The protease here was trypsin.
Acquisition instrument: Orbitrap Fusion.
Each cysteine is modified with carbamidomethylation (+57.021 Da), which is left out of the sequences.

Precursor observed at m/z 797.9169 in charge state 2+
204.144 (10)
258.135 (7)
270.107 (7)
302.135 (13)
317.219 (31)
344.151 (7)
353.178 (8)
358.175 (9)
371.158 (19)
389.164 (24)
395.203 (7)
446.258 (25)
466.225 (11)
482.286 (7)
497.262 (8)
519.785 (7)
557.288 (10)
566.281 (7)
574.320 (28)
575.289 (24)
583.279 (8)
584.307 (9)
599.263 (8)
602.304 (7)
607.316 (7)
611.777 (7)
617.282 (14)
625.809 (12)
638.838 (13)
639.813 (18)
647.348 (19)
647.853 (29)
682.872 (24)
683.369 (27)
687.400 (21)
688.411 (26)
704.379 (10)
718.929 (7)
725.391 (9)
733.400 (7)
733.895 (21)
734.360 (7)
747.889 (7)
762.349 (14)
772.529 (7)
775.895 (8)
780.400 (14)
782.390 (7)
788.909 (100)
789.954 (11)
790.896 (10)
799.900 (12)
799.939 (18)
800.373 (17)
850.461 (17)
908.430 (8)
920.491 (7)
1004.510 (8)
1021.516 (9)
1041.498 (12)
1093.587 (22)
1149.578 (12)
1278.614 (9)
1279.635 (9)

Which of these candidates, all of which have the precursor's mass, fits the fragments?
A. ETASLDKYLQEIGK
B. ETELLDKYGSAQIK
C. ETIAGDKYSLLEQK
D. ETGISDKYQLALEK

The answer is A.

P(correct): 99%
What each peak is: 317.219 y3+ | 446.258 y4+ | 574.320 y5+ | 687.400 y6+ | 850.461 y7+ | 1093.587 y9+ | 647.348 y11++ | 682.872 y12++ | 733.400 y13++ | 302.135 b3+ | 389.164 b4+ | 617.282 b6+ | 908.430 b8+ | 1021.516 b9+ | 1149.578 b10+ | 575.289 b10++ | 1278.614 b11+ | 639.813 b11++ | 557.288 y5-NH3+ | 638.838 y11-NH3++ | 371.158 b4-H2O+ | 599.263 b6-H2O+ | 566.281 b10-H2O++ | 788.909 p-H2O++ | 647.853 y11++ iso1 | 683.369 y12++ iso1